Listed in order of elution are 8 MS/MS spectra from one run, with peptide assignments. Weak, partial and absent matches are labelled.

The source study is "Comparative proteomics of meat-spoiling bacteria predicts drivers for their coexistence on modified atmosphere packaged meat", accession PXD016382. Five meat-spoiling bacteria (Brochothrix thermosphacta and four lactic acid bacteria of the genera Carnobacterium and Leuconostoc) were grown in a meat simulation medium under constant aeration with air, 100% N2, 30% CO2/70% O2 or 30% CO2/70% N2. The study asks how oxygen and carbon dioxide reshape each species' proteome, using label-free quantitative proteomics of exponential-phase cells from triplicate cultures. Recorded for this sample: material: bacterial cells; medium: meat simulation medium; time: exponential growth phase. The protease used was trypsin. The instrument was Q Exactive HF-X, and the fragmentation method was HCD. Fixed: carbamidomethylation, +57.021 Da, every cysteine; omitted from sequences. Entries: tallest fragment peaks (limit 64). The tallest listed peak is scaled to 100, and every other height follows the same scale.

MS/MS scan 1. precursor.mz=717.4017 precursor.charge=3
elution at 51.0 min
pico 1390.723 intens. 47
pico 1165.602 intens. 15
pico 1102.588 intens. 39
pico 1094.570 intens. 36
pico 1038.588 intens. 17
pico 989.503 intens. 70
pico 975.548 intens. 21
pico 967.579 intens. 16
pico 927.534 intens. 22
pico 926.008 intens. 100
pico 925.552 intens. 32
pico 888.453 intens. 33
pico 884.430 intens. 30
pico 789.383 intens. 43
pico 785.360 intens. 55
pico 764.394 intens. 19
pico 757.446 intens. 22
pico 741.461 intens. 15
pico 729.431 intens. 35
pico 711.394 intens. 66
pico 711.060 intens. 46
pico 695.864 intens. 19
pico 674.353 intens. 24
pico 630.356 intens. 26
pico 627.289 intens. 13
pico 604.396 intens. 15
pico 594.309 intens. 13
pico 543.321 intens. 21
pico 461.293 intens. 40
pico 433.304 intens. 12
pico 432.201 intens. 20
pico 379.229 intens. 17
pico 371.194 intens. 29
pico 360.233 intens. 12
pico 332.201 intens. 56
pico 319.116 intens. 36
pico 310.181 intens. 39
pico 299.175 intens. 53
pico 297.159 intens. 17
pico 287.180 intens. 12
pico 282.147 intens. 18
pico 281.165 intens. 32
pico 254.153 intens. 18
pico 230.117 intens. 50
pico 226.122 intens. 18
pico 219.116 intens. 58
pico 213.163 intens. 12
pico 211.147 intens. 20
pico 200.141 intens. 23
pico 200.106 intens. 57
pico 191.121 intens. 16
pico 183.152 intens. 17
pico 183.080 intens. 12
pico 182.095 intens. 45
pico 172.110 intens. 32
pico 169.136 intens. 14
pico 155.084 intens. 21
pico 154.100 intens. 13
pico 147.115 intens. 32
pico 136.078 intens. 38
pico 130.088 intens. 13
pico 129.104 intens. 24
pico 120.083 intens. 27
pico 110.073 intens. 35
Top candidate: QAVPLIHPQAPLVGTGMEYK via the M+1 peak
Confidence: confident, 99%
Mods: none
Chemical formula: C98H157N25O27S
Protein: DNA-directed RNA polymerase subunit beta (rpoB, A0AAW8RC42)
Residues whose order the peaks leave open: Q1-A2, P4-I6, P8-Q9, P11-L12, G14-T15, G16-E18
Ions assigned: y1 = 147.115, y2 = 310.181, y5 = 627.289, y7 = 785.360, y8 = 884.430, y10 = 1094.570, y11 = 1165.602, y13 = 1390.723, y13^2 = 695.864, y14^2 = 764.394, y17^2 = 926.008, y18^2 = 975.548, b2 = 200.106, b3 = 299.175, y1-H2O = 129.104, y1-NH3 = 130.088, b2-H2O = 182.095, b2-NH3 = 183.080, b3-H2O = 281.165, b3-NH3 = 282.147, b6-H2O = 604.396, b10-NH3 = 1038.588, a2 = 172.110, precursor-H2O^3 = 711.060, precursor-NH3^3 = 711.394, int(PL-CO) = 183.152, int(PL) = 211.147, int(LV) = 213.163, int(PQ) = 226.122, int(PQA) = 297.159, int(PLIH) = 461.293, imm. H = 110.073, imm. Y = 136.078

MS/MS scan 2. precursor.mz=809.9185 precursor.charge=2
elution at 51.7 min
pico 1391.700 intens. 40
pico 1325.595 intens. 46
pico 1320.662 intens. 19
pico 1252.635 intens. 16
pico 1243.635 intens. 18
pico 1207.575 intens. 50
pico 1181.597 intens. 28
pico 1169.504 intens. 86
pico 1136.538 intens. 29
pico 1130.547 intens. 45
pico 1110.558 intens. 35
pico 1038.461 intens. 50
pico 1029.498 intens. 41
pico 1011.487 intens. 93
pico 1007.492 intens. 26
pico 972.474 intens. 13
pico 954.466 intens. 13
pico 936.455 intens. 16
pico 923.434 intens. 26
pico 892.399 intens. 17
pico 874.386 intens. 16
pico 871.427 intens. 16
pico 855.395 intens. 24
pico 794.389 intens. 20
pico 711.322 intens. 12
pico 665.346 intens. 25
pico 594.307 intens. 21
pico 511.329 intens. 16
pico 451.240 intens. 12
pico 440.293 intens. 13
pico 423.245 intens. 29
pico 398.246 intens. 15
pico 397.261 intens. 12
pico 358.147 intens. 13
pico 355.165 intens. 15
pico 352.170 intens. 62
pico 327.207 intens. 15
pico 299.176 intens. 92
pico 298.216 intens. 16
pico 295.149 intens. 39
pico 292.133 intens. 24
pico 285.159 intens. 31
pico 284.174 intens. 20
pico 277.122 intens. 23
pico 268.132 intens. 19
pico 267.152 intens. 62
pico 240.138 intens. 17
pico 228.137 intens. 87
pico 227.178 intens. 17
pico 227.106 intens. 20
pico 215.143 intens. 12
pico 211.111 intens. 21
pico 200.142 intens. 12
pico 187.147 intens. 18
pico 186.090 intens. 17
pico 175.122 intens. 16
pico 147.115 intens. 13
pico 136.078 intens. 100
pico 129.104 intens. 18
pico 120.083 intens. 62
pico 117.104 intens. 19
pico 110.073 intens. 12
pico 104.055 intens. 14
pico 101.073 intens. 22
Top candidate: VQALAEAAREN(+0.98)GLEF
Confidence: leaning, 80%
Ions assigned: y8 = 936.455, y9 = 1007.492, y10 = 1136.538, y11 = 1207.575, y12 = 1320.662, y13 = 1391.700, b2 = 228.137, b3 = 299.176, y2-H2O = 277.122, b2-NH3 = 211.111, a2 = 200.142, imm. Q = 101.073, imm. F = 120.083

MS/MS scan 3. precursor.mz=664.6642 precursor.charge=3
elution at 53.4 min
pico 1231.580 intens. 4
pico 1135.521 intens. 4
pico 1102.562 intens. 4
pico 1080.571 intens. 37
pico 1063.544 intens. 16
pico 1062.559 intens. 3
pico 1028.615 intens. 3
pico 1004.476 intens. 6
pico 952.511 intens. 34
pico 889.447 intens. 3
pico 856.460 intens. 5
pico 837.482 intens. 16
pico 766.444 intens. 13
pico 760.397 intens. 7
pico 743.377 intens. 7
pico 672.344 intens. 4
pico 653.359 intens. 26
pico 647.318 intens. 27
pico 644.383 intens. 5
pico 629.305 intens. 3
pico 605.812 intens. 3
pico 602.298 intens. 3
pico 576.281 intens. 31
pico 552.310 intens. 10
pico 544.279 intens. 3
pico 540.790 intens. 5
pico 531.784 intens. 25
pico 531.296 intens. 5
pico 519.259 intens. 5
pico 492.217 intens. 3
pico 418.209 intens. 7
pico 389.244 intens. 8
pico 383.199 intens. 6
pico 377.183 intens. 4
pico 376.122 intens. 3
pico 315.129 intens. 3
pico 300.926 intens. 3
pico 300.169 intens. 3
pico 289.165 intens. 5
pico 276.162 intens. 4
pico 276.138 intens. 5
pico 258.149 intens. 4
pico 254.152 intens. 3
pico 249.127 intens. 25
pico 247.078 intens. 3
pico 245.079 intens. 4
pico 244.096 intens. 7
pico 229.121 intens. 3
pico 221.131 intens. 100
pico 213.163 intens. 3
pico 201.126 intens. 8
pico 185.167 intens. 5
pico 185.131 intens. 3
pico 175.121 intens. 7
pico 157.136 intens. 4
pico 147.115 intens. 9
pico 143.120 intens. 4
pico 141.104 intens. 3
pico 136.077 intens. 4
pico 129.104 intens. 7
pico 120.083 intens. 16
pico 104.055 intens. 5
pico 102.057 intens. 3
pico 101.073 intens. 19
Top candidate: SDKNVQALMDELAGTENR via the M+1 peak
Confidence: confident, 99%
Mods: none
Chemical formula: C80H135N25O32S
Residues whose order the peaks leave open: S1-V5
Ions assigned: y1 = 175.121, y2 = 289.165, y3 = 418.209, y4 = 519.259, y5 = 576.281, y6 = 647.318, y7 = 760.397, y8 = 889.447, y9 = 1004.476, y10 = 1135.521, b5 = 544.279, b6 = 672.344, b7 = 743.377, b8 = 856.460, b11 = 1231.580, y6-H2O = 629.305, int(MDE) = 376.122, imm. Q = 101.073, imm. E = 102.057, imm. M = 104.055

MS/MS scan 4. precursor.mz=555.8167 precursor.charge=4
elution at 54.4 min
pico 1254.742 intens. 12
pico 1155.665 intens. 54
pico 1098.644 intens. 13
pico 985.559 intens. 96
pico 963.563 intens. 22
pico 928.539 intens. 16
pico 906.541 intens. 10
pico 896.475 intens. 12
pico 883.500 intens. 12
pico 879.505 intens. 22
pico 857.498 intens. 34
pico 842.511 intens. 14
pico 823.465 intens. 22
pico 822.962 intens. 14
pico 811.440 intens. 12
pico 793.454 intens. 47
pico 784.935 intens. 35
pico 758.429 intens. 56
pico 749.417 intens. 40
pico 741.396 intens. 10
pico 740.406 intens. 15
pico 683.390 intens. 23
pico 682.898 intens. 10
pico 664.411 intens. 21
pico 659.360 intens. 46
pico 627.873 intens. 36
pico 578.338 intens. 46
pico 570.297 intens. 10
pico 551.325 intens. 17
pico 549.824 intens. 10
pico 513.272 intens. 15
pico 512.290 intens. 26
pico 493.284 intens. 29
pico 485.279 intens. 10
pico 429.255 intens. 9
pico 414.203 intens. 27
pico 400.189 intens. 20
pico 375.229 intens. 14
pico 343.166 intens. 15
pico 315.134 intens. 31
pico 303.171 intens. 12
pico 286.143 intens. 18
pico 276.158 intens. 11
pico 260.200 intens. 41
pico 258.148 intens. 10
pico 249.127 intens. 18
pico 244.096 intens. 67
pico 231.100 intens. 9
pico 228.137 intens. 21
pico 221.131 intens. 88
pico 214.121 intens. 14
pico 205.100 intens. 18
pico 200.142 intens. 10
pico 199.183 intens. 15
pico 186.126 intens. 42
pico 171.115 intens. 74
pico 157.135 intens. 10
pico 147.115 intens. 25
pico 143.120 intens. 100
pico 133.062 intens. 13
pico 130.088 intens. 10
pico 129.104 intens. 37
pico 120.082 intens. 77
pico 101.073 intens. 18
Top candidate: TFNVLNNADIKFPIIKDEK via the M+1 peak
Confidence: fairly confident, 90%
Mods: none
Chemical formula: C102H163N25O30
Protein: Oligopeptidase F (pepF, A0A5F0MEF8)
Residues whose order the peaks leave open: T1-F2, N3-V4, N6-F12, P13-D17
Ions assigned: y1 = 147.115, y2 = 276.158, y7 = 842.511, y14^2 = 822.962, y15^2 = 879.505, b2 = 249.127, y1-H2O = 129.104, y1-NH3 = 130.088, y2-H2O = 258.148, a2 = 221.131, imm. F = 120.082, y14^2+i = 823.465

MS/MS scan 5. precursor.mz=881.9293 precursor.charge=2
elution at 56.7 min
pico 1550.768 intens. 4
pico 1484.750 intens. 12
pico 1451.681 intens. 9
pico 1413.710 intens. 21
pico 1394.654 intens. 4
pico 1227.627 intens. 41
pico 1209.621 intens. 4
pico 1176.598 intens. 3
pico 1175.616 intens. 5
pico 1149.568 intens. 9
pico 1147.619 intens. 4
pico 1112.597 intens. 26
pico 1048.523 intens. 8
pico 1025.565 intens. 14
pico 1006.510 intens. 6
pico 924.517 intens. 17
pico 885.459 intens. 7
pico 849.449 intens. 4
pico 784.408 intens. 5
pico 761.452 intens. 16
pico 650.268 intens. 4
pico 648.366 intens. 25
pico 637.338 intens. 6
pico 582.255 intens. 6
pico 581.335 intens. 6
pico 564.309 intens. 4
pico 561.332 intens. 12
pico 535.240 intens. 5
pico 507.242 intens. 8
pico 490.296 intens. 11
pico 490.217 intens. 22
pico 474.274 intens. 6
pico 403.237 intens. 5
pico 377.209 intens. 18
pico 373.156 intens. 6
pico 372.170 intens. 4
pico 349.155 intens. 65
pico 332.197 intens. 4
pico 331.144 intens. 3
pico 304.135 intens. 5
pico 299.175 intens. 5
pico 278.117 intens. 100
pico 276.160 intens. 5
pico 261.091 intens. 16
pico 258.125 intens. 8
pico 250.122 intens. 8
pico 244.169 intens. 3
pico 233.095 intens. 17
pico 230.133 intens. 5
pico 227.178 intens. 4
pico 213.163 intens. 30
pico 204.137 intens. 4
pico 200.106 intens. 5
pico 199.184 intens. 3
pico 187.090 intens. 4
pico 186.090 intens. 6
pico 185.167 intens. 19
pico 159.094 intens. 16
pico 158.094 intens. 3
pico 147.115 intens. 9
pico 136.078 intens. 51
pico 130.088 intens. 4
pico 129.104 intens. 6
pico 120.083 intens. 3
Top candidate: YNAWDSTYLSALTEK via the M+1 peak
Confidence: confident, 99%
Mods: none
Chemical formula: C80H116N18O27
Residues whose order the peaks leave open: Y1-N2
Ions assigned: y1 = 147.115, y2 = 276.160, y3 = 377.209, y4 = 490.296, y5 = 561.332, y6 = 648.366, y7 = 761.452, y8 = 924.517, y9 = 1025.565, y10 = 1112.597, y11 = 1227.627, y12 = 1413.710, y13 = 1484.750, b2 = 278.117, b3 = 349.155, b4 = 535.240, b5 = 650.268, y1-H2O = 129.104, y1-NH3 = 130.088, y11-H2O = 1209.621, b2-NH3 = 261.091, b3-H2O = 331.144, a2 = 250.122, a4 = 507.242, int(NA-CO) = 158.094, int(NA) = 186.090, int(NAW) = 372.170, int(AWD) = 373.156, imm. Y = 136.078, imm. W = 159.094

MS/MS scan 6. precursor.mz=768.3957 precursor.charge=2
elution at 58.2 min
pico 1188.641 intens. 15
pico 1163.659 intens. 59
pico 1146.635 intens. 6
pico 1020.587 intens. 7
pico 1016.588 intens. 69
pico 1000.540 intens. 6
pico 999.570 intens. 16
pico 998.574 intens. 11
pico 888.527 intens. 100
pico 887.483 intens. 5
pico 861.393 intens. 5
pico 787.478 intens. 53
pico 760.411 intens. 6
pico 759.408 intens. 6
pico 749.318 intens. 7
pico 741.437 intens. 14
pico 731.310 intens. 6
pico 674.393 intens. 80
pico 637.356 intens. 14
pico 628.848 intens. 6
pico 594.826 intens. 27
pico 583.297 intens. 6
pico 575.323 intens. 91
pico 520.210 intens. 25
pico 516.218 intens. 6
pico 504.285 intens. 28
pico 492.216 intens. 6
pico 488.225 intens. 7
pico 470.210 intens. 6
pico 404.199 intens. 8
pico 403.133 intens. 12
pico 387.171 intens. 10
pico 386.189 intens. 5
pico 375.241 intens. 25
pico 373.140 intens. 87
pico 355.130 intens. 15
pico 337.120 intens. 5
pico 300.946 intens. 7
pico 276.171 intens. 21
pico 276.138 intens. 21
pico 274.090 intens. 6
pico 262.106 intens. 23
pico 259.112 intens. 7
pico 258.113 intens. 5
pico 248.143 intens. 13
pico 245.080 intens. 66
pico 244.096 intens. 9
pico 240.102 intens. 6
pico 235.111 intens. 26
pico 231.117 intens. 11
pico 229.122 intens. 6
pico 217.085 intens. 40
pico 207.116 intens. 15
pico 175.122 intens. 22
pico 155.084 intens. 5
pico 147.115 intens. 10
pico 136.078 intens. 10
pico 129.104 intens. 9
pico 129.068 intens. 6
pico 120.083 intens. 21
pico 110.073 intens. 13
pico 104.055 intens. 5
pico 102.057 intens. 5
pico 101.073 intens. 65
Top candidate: N(+0.98)EQFQTLVAEVTR
Confidence: confident, 99%
Mods: deamidation on N1
Chemical formula: C66H106N18O24
Mass error: +9.2 ppm
Protein: Elongation factor Ts (tsf, A0AAW8RBL8)
Residues whose order the peaks leave open: N1-E2
Ions assigned: y1 = 175.122, y2 = 276.171, y3 = 375.241, y4 = 504.285, y5 = 575.323, y6 = 674.393, y7 = 787.478, y8 = 888.527, y9 = 1016.588, y10 = 1163.659, b2 = 245.080, b3 = 373.140, b4 = 520.210, b6 = 749.318, y9-H2O = 998.574, y9-NH3 = 999.570, y10-NH3 = 1146.635, y11-H2O^2 = 637.356, b3-H2O = 355.130, b6-H2O = 731.310, a2 = 217.085, a4 = 492.216, int(EV) = 229.122, int(EQ-H2O) = 240.102, int(QF-CO) = 248.143, int(EQ) = 258.113, int(QF) = 276.138, int(QFQ) = 404.199, imm. Q = 101.073, imm. E = 102.057, imm. F = 120.083

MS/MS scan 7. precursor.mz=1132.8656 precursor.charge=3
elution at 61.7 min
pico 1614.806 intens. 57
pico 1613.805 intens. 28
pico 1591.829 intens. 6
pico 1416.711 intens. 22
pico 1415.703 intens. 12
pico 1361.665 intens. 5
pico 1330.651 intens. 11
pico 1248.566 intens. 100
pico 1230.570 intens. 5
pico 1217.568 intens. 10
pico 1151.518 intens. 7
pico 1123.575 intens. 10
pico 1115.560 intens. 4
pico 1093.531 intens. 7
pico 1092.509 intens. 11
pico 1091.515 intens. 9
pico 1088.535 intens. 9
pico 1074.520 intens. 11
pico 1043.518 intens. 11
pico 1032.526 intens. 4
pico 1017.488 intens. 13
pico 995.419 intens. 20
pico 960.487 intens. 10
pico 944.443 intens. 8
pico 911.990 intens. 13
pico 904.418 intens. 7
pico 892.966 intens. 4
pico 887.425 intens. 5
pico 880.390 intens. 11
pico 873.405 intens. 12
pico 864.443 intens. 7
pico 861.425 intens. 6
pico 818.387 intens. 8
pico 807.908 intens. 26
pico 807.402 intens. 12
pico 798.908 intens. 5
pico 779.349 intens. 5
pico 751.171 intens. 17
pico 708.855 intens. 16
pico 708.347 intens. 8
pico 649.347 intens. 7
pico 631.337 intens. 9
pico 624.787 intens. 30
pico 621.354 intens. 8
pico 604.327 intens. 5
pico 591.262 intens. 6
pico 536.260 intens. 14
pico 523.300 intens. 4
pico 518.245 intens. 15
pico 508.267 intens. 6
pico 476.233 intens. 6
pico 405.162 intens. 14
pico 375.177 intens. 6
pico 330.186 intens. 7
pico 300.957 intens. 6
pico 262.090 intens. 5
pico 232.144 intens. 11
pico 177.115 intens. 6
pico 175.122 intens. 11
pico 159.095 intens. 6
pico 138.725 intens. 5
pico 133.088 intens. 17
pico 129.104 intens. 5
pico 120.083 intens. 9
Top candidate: SKDVTDEEIAEISENLM(+15.99)NLPGVDTSTDWDR via the M+1 peak
Confidence: leaning, 75%
Next best: SKDVTDEEIAEISENLM(+15.99)N(+0.98)LPGVDTSTDWDR, doubtful, 10%
Protein: Penicillin-binding protein (CKN69_12300, A0A7Z8CXM4)
Ions assigned (top candidate): y1 = 175.122, y3 = 476.233, y4 = 591.262, y6 = 779.349, y7 = 880.390, y8 = 995.419, y10 = 1151.518, y11 = 1248.566, y11^2 = 624.787, y12 = 1361.665, b9 = 1017.488, b10 = 1088.535, b11 = 1217.568, b12 = 1330.651, b16^2 = 887.425, b19^2 = 1074.520, y11-H2O = 1230.570, b10-NH3^2 = 536.260, int(NLM(+15.99)) = 375.177, imm. W = 159.095

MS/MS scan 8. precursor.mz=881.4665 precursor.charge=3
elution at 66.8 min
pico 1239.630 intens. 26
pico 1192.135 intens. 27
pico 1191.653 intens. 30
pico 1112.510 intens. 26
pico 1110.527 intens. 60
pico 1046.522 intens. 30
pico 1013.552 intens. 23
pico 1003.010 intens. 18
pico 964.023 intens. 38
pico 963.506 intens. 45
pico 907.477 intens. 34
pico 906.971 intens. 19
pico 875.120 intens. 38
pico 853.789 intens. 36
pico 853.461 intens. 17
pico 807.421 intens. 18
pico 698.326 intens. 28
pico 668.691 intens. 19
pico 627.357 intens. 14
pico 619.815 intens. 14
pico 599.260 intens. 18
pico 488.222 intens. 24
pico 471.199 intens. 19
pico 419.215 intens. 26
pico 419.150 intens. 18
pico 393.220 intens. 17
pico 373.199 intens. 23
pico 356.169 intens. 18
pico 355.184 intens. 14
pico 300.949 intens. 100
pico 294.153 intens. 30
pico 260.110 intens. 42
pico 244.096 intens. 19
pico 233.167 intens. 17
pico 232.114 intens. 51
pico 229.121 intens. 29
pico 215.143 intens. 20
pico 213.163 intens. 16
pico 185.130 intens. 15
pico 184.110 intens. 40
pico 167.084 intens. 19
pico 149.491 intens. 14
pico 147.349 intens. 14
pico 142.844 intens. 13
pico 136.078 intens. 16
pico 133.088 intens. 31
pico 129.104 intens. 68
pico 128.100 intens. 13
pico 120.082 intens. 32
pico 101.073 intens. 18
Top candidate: QMLDQVLSIFNIKPDYDLNVM(+15.99)K via the M+2 peak
Confidence: fairly confident, 85%
Next best: QMLDQVLSIFN(+0.98)IKPDYDLNVM(+15.99)K via the M+1 peak, doubtful, 5%
Mods: oxidation on M21
Chemical formula: C118H190N28O36S2
Residues whose order the peaks leave open: Q1-M2, Q5-V6, S8-I12, P14-N19, M21-K22
Ions assigned (top candidate): y2 = 294.153, y3 = 393.220, y9 = 1110.527, y10^2 = 619.815, y15^2 = 906.971, y16^2 = 963.506, b2 = 260.110, b3 = 373.199, b4 = 488.222, y1-H2O = 129.104, y9-CH4SO = 1046.522, b3-H2O = 355.184, b3-NH3 = 356.169, b4-NH3 = 471.199, b5-NH3 = 599.260, b6-NH3 = 698.326, a1 = 101.073, a2 = 232.114, precursor-NH3^3 = 875.120, imm. F = 120.082, imm. Y = 136.078, y15^2+i = 907.477